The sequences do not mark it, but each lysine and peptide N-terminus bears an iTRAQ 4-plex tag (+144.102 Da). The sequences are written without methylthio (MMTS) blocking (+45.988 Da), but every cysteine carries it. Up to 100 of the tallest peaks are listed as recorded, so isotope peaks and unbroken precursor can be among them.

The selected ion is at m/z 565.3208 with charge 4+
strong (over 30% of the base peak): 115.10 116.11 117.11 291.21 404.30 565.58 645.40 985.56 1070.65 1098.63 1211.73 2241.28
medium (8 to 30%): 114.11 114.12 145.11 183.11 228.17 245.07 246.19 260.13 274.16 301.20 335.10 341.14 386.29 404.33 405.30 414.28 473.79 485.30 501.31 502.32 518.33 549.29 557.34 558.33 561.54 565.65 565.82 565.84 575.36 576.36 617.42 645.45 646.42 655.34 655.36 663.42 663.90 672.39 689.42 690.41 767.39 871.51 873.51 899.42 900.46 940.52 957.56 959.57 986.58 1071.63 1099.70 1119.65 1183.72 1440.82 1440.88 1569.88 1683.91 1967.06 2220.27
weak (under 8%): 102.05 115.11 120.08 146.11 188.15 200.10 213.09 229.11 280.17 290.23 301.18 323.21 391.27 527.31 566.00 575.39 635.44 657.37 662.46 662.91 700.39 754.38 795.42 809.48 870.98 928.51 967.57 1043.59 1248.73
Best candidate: DLKPENLLLDENGNLK at M+1
Confidence: 0.85
Modifications: only the fixed ones | Molecular formula: C91[13C]9H169N24[15N]3O31 | Share of listed intensity explained: 43% | Backbone bonds with an ion: 12 of 15 | Observed mass: 2257.254 Da (M+1 peak)
Peaks accounted for: 114.11 reporter | 114.12 reporter | 115.10 reporter | 115.11 reporter | 116.11 reporter | 117.11 reporter | 260.13 b1 | 323.21 b3 2+ | 341.14 internal-PEN | 386.29 y2-H2O | 404.30 y2 | 501.31 y3-NH3 | 518.33 y3 | 558.33 y4-NH3 | 575.36 y4 | 576.36 y4 isotope | 617.42 a3 | 662.91 b9 2+ | 672.39 y5-NH3 | 689.42 y5 | 871.51 b5 | 957.56 a6 | 985.56 b6 | 1070.65 a7 | 1098.63 b7 | 1183.72 a8 | 1211.73 b8 | 1967.06 b15

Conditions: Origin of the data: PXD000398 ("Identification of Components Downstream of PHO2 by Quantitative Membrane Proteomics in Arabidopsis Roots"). The sample comes from Arabidopsis thaliana. The sample: material: root; fraction: SCX fraction 48. Cleaved with trypsin. Analysis was carried out on TripleTOF 5600.